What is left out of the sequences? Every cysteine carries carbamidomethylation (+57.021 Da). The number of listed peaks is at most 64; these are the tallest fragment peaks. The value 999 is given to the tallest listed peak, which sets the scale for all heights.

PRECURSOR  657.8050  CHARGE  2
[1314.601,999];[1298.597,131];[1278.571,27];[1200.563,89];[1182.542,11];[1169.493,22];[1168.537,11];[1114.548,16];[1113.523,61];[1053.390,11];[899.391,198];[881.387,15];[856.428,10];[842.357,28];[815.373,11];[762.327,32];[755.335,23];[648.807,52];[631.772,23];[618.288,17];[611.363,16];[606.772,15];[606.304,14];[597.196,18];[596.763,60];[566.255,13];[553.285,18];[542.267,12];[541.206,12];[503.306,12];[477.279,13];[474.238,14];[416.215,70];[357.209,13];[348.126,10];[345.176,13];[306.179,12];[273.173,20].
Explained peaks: 416.215 [b3], 542.267 [b5-H2O], 553.285 [y4], 648.807 [precursor-H2O²⁺], 755.335 [y6], 762.327 [b7], 842.357 [y7], 881.387 [y8-H2O], 899.391 [y8], 1113.523 [y9], 1182.542 [y10-H2O], 1200.563 [y10], 1314.601 [precursor]
Match: NSK(+86.04)GSSDFCVK
Confidence: 90%
Calculated mass: 1313.5922 Da
Mass error: +2.5 ppm
Matched intensity: 75%
Cleavages seen: 6 of 10
From protein: Putative adenosylhomocysteinase 3 (Ahcyl2, Q68FL4)
Protein positions: 181-191
Organism: Mus musculus
Stretches of unproven order: S6-D7, F8-K11

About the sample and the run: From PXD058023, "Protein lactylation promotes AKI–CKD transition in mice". In terms of species, the sample is from Mus musculus. Sample conditions: material: kidney. Proteolytic enzyme: trypsin. Mass spectrometer used: timsTOF Pro. Note that fragments of known charge are reported as if singly charged.